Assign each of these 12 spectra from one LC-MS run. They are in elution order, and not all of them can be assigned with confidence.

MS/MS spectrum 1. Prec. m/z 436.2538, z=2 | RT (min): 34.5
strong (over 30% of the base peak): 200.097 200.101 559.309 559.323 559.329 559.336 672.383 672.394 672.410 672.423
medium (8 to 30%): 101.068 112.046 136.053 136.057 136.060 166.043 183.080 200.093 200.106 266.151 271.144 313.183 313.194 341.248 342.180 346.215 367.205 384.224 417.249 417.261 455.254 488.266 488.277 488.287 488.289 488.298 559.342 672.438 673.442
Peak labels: 672.410 is y7 | 559.323 is y6 | 200.101 is b2 | 417.249 is y4 | 488.287 is y5 | 183.080 is b2-NH3 | 271.144 is internal AAQ | 313.183 is b3 | 342.180 is internal AAAQ | 346.215 is y3 | 384.224 is b4 | 455.254 is b5
Best hit: AQLAAAQAK 98%
Bond coverage: 5 of 8
Precursor neutral mass: 870.493 Da
Order not fixed by the main ion series: A1-Q2, Q7-K9

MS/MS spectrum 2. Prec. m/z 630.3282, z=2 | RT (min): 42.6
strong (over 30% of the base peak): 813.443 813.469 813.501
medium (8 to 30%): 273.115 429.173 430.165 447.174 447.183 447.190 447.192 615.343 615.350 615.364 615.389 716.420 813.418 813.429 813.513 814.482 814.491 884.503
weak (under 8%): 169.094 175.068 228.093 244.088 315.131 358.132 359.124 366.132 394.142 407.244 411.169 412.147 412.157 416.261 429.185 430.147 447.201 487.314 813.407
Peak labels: 813.469 is y9 | 447.183 is b5 | 429.173 is b5-H2O | 884.503 is y10 | 430.165 is b5-NH3 | 615.364 is y7 | 716.420 is y8 | 244.088 is b3-H2O | 358.132 is b4-H2O | 359.124 is b4-NH3 | 407.244 is y9++ | 416.261 is y4
Best hit: SSSNAPTGAAGALR 90%
Bond coverage: 5 of 13
Precursor neutral mass: 1258.642 Da
Order not fixed by the main ion series: S1-N4, G8-A10, G11-R14

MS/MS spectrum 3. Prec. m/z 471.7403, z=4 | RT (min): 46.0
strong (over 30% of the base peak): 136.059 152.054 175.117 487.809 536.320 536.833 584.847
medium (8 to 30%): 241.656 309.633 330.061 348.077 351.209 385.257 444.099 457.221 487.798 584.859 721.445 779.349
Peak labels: 175.117 is y1 | 536.320 is y10++ | 584.847 is y11++ | 241.656 is y4++ | 309.633 is b5-H3PO4++ | 351.209 is internal PPR | 385.257 is y3 | 487.798 is y9++ | 721.445 is y7
Best hit: (pyro)-QKS(ph)KT(ph)PPPRPAAPPLR 90%
Bond coverage: 7 of 15
Precursor neutral mass: 1882.932 Da
Order not fixed by the main ion series: Q1-T5, P8-R9, P10-A12, P14-L15

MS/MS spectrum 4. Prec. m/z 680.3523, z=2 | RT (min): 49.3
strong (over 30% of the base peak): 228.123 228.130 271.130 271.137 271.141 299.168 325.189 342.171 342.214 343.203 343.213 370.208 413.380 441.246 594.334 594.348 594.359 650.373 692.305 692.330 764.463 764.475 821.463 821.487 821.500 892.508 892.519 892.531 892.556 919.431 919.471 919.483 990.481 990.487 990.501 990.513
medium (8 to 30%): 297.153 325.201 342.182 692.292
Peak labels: 594.334 is y6-H3PO4 | 343.213 is y3 | 370.208 is b5 | 299.168 is b4 | 821.463 is y9-H3PO4 | 228.130 is b3 | 919.483 is b12-H3PO4 | 650.373 is b9-H2O | 692.305 is y6 | 441.246 is b6 | 892.508 is y10-H3PO4 | 990.481 is y10 | 271.141 is internal AAAG | 342.214 is a5 | 919.431 is y9
Best hit: GAVAAAGGLPAT(ph)PAR 90%
Bond coverage: 6 of 14
Precursor neutral mass: 1358.690 Da
Order not fixed by the main ion series: G1-V3, G7-L9, P10-T12, P13-R15

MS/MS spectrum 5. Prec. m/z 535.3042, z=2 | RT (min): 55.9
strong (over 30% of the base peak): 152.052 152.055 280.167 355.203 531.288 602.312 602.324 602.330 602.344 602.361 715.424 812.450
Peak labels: 602.324 is y6 | 355.203 is b4 | 531.288 is y5 | 812.450 is y8
Best hit: LGSPIAVADAR 90%
Bond coverage: 4 of 10
Precursor neutral mass: 1068.594 Da
Order not fixed by the main ion series: L1-S3, V7-R11

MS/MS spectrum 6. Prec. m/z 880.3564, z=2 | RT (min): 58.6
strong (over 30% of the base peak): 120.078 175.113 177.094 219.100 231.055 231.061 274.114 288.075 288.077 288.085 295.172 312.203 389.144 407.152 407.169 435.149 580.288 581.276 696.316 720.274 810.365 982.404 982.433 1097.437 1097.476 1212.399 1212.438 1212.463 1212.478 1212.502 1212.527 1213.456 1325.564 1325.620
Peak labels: 231.061 is b2 | 288.085 is b3 | 580.288 is y6 | 435.149 is b4 | 982.404 is y10 | 1212.438 is y12
Best hit: DDGFIDDGDDDGGAYGR 90%
Bond coverage: 6 of 16
Precursor neutral mass: 1758.698 Da
Order not fixed by the main ion series: G8-D11, G12-R17

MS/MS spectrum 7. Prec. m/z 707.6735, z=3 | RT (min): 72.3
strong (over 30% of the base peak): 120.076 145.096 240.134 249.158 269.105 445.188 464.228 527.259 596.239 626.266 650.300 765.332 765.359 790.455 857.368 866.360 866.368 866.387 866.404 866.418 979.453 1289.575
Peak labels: 866.387 is y16-NH3++ | 145.096 is a2 | 464.228 is y4 | 650.300 is y6 | 765.332 is y7 | 866.368 is y8 | 979.453 is y9 | 1289.575 is y11
Best hit: ATISDGSTVFYITDADTSEK 90%
Bond coverage: 6 of 19
Precursor neutral mass: 2119.999 Da
Order not fixed by the main ion series: A1-V9, F10-Y11, A15-D16, T17-K20

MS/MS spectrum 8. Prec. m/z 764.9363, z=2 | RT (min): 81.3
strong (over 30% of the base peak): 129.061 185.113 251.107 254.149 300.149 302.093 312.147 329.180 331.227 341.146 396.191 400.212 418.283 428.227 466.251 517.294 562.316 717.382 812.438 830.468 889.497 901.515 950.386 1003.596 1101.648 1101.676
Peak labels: 717.382 is y7 | 300.149 is b3 | 329.180 is internal LSQ | 517.294 is y5 | 812.438 is b8 | 830.468 is y8 | 901.515 is y9
Best hit: LADLSQALAEAEAVK 75%
Precursor neutral mass: 1527.858 Da

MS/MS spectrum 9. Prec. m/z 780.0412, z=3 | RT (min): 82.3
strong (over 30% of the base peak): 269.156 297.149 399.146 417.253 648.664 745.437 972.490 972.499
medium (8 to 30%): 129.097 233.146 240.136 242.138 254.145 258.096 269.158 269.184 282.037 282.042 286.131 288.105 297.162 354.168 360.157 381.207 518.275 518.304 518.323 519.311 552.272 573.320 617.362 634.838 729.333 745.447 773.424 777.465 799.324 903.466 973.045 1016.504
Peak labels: 972.490 is y20++ | 417.253 is y4 | 745.437 is y8 | 297.162 is b4-H3PO4 | 518.304 is y5 | 617.362 is y6 | 773.424 is y16++
Best hit: GGS(ph)LPGEDGLDDLSSLAGVTGGKR 90%
Bond coverage: 6 of 23
Precursor neutral mass: 2337.102 Da
Order not fixed by the main ion series: G1-L4, P5-D8, G9-L16, A17-G18, G21-R24

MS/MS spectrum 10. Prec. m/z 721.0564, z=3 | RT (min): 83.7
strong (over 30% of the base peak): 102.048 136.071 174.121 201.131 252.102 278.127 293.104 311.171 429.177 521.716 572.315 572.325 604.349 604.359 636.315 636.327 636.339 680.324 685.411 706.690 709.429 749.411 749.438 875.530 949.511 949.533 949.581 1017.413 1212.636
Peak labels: 636.315 is y5 | 572.315 is y5-CH4SO | 604.349 is b6 | 749.411 is y6 | 949.511 is y8 | 1212.636 is b12
Best hit: KGYLAALSASSYSLISM(ox)VQR 60%
Precursor neutral mass: 2160.147 Da

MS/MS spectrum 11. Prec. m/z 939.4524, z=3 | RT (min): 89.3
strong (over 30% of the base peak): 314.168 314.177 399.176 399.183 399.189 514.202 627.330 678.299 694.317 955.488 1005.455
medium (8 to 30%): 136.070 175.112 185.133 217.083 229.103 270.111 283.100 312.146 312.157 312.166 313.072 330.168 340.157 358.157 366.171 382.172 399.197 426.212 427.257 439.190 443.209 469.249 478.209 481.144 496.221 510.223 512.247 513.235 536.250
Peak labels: 694.317 is y6 | 1005.455 is y9 | 314.168 is b3 | 399.189 is internal DVPS | 627.330 is b6 | 955.488 is b9 | 312.157 is internal PDV | 427.257 is b4 | 510.223 is y4 | 513.235 is internal PSVDN
Best hit: LAELEAQAEALDELDEAPDVPSVDNY 90%
Bond coverage: 7 of 25
Precursor neutral mass: 2815.335 Da
Order not fixed by the main ion series: L1-E3, E5-A6, Q7-E9, A10-A17, P18-V20, P21-S22, V23-Y26

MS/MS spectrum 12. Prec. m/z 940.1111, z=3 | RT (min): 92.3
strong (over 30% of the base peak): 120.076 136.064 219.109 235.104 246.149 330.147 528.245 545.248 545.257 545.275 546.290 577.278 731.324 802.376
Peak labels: 545.275 is y5 | 802.376 is y8 | 219.109 is b2 | 528.245 is y5-NH3 | 731.324 is y7
Best hit: AFIDESYEDAVQAYTEALAADPSDAR 60%
Precursor neutral mass: 2817.311 Da

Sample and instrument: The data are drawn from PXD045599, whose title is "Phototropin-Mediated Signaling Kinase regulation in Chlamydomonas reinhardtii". Sample: Chlamydomonas reinhardtii. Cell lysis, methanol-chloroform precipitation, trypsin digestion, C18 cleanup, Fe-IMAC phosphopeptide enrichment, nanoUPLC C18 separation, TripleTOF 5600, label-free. Digestion: trypsin. Instrument for these spectra: TripleTOF 5600.